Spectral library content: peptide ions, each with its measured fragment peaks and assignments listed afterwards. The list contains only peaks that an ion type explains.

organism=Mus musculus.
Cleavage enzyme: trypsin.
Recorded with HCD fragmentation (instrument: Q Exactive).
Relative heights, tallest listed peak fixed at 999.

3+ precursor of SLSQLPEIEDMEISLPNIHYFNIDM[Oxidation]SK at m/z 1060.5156
227.103 165 <int(PE)>
329.183 83 <int(LSQ)>
340.188 67 <int(LPE)>
381.180 142 <y3>
398.204 297 <b4-H2O>
416.214 247 <b4>
469.231 69 <int(PEIE)>
496.206 58 <y4>
501.306 193 <a5>
511.288 142 <b5-H2O>
512.274 66 <b5-NH3>
529.300 374 <b5>
584.255 81 <int(PEIED)>
747.861 80 <y12²⁺>
1025.508 53 <y17-H2O²⁺>
1033.465 146 <y8>
1034.494 188 <y17²⁺>
1054.517 122 <p-H2O³⁺>
1092.014 78 <y18²⁺>
1156.539 137 <y19²⁺>
1170.530 131 <y9>
1204.560 53 <y20-NH3²⁺>
1213.062 56 <y20²⁺>
1213.565 124 <y20²⁺ isotope>
1294.131 388 <y22-CH4SO²⁺>
1317.104 59 <y22-H2O²⁺>
1326.135 999 <y22²⁺>
1430.704 145 <y12-CH4SO>
1494.707 585 <y12>
1607.805 68 <y13>
1694.816 177 <y14>
Reliability: 99%